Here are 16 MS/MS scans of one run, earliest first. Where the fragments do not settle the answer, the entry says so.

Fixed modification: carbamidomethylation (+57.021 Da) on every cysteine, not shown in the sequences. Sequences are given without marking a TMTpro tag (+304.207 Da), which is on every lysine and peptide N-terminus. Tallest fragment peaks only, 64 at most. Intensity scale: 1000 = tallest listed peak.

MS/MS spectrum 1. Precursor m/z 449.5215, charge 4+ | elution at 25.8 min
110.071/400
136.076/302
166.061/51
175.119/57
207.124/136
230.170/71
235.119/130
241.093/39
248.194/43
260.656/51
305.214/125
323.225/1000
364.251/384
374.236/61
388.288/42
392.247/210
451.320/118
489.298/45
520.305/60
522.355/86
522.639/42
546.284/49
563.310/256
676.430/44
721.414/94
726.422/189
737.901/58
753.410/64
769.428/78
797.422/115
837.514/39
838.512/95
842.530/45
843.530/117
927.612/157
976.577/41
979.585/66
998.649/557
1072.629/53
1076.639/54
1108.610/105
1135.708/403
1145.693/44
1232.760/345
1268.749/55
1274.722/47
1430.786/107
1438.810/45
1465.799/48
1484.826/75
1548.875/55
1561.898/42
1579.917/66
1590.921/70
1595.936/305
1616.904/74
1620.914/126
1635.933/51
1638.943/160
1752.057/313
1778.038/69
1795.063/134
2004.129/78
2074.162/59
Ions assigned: none made
Leading candidate: none found

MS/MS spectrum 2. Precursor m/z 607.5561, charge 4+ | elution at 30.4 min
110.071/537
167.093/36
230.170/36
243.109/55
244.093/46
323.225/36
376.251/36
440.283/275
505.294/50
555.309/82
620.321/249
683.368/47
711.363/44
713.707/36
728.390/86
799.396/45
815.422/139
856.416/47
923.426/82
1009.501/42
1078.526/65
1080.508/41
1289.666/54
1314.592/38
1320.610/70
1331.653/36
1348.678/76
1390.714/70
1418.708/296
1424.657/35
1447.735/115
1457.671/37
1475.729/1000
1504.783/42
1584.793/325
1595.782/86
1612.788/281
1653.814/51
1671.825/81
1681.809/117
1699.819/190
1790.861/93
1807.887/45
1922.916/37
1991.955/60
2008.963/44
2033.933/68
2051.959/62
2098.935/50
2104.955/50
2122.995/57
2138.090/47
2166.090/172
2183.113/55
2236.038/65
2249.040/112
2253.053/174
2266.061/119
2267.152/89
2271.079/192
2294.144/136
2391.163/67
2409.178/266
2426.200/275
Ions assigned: none made
Leading candidate: no confident match

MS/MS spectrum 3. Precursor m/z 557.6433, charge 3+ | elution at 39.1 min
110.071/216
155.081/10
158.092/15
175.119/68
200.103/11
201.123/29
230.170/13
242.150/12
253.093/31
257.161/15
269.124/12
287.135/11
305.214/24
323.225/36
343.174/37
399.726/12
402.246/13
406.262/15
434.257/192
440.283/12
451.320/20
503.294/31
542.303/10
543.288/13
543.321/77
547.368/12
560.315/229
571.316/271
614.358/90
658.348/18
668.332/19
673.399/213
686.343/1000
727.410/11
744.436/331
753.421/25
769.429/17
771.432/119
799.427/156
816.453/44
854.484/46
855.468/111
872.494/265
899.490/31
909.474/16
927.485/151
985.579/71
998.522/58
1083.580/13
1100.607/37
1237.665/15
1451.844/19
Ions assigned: 175.119 (y(1) +R), 402.246 (y(3) +QV), 744.436 (y(6) +LTQ), 1237.665 (y(10)), 434.257 (b(1) +E), 927.485 (b(5)), 571.316 (b(7)++ +LT), 158.092 (y(1)-NH3), 257.161 (y(2)-NH3), 727.410 (y(6)-NH3), 909.474 (b(5)-H2O), 406.262 (a(1)), 899.490 (a(5)), 110.071 (immonium H), 305.214 (tag ion)
Leading candidate: ENEIHLTQQVR
Conf.: 0.60
Close rivals: another sequence or form, probability 0.40

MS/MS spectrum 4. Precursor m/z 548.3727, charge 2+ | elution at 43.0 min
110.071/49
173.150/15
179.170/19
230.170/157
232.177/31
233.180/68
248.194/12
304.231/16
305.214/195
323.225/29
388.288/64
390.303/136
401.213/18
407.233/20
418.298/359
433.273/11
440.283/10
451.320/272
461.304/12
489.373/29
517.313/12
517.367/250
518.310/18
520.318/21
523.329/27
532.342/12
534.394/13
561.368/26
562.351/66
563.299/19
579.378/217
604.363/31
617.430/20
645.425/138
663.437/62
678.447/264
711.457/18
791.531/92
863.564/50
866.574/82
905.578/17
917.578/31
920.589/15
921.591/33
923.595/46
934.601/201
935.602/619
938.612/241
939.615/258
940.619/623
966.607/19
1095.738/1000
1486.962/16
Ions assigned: none made
Leading candidate: unknown

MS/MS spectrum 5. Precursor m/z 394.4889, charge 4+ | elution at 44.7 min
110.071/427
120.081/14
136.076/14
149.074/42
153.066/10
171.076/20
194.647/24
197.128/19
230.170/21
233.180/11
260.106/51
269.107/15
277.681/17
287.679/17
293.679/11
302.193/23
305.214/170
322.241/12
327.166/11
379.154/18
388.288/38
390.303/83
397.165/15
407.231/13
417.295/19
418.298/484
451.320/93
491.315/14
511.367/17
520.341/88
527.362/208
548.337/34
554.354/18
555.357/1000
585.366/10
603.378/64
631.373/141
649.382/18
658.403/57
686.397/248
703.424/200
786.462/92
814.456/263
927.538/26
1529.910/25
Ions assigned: none made
Leading candidate: not identified

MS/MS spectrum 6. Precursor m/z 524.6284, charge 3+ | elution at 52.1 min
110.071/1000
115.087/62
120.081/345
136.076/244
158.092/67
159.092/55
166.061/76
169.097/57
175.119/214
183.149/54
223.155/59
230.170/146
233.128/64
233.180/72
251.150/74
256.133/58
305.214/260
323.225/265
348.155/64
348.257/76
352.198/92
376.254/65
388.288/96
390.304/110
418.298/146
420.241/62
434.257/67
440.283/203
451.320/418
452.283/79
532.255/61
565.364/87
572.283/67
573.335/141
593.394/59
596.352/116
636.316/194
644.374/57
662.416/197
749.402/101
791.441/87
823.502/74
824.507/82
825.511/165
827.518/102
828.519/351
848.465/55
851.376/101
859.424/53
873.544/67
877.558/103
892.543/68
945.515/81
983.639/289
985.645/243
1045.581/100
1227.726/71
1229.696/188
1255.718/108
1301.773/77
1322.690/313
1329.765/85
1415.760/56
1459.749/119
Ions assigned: 175.119 (y(1) +R), 596.352 (y(5)), 434.257 (b(1) +E), 636.316 (b(3) +SD), 749.402 (b(4) +L), 848.465 (b(5) +V), 158.092 (y(1)-NH3), 305.214 (tag ion)
Leading candidate: ESDLVQPINPR
Conf.: 0.75
Close rivals: another sequence or form, probability 0.25

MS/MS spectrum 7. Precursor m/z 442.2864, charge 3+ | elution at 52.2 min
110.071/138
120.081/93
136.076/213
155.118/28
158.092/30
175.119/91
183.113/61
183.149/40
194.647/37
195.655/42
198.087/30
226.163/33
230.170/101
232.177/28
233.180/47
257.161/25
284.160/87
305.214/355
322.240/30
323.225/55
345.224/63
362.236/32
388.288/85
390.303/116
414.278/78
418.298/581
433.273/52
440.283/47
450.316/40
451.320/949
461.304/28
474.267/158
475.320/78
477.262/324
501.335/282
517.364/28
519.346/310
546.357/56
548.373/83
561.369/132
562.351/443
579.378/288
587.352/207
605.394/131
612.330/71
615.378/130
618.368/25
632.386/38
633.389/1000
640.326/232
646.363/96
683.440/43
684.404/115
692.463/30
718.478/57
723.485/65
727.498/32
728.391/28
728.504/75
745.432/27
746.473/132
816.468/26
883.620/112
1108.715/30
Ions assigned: 451.320 (y(1) +K), 226.163 (y(1)++), 579.378 (y(2) +Q), 692.463 (y(3) +I), 418.298 (b(1) +L), 475.320 (b(2) +G), 562.351 (b(3) +S), 633.389 (b(4) +A), 746.473 (b(5) +I), 561.369 (y(2)-H2O), 615.378 (b(4)-H2O), 390.303 (a(1)), 605.394 (a(4)), 718.478 (a(5)), 305.214 (tag ion)
Leading candidate: LGSAIQK
Conf.: 0.90
Close rivals: none close

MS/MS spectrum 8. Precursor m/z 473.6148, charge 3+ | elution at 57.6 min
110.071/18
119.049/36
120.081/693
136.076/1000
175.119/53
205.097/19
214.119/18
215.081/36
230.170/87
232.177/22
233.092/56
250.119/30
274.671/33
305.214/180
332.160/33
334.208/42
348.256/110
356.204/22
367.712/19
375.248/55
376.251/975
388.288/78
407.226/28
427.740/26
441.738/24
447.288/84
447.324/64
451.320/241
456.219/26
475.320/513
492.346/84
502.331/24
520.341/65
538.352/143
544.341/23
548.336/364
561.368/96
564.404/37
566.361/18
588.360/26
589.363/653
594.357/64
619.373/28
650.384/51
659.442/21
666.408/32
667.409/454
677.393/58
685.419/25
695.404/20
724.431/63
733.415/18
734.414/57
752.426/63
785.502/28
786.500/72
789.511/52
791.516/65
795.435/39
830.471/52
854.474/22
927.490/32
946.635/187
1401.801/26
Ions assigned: 451.320 (y(1) +K), 564.404 (y(2) +I), 724.431 (y(3) +C), 376.251 (b(1) +A), 447.288 (b(2) +A), 594.357 (b(3) +F), 695.404 (b(4) +T), 677.393 (b(4)-H2O), 348.256 (a(1)), 566.361 (a(3)), 667.409 (a(4)), 120.081 (immonium F), 305.214 (tag ion)
Leading candidate: AAFTCIK
Conf.: 0.90
Close rivals: none close

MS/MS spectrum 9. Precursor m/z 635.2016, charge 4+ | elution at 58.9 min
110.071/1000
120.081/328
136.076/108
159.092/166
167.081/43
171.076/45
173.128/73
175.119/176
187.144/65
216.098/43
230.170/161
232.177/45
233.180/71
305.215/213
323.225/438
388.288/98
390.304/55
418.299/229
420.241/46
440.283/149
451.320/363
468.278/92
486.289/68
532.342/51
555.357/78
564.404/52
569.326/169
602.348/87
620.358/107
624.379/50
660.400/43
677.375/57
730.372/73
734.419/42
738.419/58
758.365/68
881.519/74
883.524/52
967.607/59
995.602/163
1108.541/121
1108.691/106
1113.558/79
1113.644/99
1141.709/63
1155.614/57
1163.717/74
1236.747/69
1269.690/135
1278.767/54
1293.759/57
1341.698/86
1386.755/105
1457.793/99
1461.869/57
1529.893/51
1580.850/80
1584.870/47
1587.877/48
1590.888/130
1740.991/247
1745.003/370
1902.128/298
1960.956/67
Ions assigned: none made
Leading candidate: no reliable match

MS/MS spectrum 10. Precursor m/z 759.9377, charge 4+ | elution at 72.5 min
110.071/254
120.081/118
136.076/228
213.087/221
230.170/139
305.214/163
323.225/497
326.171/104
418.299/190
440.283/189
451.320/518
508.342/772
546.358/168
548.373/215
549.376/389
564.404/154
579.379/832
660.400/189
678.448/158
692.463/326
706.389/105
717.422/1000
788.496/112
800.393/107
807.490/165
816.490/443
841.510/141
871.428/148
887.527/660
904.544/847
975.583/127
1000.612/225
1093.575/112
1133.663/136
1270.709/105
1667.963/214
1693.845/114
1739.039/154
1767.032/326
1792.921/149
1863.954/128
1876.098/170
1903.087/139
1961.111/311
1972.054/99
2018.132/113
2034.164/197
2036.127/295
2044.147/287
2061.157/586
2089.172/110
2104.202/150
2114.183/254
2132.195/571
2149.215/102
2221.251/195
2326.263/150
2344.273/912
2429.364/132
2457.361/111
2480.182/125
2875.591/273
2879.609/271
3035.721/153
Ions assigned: none made
Leading candidate: not identified

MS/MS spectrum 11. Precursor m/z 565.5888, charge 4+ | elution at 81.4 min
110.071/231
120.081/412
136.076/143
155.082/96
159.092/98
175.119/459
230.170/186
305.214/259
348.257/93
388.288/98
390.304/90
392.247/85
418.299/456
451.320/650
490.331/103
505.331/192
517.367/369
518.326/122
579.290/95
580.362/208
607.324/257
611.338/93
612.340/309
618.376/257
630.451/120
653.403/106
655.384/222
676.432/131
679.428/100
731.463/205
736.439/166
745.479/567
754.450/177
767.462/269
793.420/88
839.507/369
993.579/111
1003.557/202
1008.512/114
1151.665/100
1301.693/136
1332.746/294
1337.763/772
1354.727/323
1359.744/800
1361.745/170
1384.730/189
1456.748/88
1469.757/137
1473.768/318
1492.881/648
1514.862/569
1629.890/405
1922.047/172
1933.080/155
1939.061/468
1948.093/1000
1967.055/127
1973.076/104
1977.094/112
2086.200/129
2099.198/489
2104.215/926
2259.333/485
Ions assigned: 175.119 (y(1) +R), 1629.890 (y(15)), 418.299 (b(1) +I), 517.367 (b(2) +V), 630.451 (b(3) +L), 736.439 (b(11)++), 1384.730 (y(13)-H2O), 390.304 (a(1)), 2259.333 (parent), 305.214 (tag ion)
Leading candidate: IVLRATDGELVSNTVVLR
Conf.: 0.70
Close rivals: another sequence or form, probability 0.30

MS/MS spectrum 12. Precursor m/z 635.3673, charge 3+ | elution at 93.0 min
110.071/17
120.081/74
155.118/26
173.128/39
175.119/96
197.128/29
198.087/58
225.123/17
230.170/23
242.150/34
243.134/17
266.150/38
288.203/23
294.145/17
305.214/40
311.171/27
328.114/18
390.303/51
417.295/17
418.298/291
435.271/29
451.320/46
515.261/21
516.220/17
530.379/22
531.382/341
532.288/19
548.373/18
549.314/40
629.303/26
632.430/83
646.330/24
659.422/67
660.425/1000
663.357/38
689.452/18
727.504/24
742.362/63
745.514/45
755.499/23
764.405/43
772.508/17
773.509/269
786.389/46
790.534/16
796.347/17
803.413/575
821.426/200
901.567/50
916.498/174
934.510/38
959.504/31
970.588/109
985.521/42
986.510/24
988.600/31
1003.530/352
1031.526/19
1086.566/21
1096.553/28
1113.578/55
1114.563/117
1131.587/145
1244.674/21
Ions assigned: none made
Leading candidate: unidentified

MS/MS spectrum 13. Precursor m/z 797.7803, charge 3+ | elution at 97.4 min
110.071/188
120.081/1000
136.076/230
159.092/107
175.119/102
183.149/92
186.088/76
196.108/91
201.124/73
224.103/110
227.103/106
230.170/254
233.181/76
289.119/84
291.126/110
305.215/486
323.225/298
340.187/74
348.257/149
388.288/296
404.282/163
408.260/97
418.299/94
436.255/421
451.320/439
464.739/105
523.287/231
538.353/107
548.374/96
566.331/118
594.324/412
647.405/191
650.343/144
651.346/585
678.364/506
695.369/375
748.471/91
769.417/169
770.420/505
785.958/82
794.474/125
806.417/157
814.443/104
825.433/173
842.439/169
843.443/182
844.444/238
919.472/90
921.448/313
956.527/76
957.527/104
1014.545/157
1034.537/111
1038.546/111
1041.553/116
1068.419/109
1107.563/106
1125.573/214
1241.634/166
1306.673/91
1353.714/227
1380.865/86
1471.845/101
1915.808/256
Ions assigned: none made
Leading candidate: none found

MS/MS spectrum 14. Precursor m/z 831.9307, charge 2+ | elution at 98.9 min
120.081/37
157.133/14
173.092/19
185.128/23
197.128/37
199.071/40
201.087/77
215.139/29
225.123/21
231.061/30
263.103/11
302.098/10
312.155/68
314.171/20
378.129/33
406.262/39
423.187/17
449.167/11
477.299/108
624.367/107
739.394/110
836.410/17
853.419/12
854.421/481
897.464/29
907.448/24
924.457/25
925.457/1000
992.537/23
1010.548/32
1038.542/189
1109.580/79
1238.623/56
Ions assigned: none made
Leading candidate: unassigned

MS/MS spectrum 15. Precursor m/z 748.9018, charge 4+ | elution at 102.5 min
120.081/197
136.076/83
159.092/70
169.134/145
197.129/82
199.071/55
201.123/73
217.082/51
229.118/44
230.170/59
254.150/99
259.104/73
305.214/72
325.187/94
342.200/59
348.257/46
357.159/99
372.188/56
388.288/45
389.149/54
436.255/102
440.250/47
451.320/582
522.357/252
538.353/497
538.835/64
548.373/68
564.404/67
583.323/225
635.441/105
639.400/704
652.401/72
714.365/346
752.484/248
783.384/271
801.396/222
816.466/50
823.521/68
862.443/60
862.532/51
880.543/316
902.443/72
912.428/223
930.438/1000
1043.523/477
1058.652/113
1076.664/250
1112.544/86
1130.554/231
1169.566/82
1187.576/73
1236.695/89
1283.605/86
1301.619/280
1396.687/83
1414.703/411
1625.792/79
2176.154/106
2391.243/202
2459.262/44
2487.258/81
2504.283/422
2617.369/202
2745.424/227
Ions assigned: none made
Leading candidate: unidentified

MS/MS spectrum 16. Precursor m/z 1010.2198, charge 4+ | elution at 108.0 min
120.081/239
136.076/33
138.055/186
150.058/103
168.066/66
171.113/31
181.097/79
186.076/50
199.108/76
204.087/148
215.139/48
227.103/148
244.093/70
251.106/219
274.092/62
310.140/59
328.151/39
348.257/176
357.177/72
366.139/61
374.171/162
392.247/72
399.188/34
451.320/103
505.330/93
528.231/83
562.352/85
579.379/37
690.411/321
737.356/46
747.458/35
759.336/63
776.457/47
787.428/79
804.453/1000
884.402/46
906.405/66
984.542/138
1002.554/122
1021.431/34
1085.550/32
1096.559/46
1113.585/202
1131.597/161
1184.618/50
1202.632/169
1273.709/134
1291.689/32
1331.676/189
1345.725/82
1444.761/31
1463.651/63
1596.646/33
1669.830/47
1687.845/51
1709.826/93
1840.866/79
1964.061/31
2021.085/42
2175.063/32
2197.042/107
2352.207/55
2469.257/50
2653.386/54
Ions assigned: none made
Leading candidate: unidentified

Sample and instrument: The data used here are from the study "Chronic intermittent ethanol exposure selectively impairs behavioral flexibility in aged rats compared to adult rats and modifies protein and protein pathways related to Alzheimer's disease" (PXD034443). The sample comes from Rattus norvegicus. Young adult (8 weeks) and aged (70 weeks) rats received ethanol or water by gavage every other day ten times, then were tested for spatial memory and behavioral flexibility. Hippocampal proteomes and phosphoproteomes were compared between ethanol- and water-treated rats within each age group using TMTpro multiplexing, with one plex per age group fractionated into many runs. Experimental condition: material: hippocampus; time: young adult (8 weeks old at start); tmt mix: ethanol gavage and water gavage rats; fraction: 16. Digest: trypsin. Recorded on Q Exactive HF.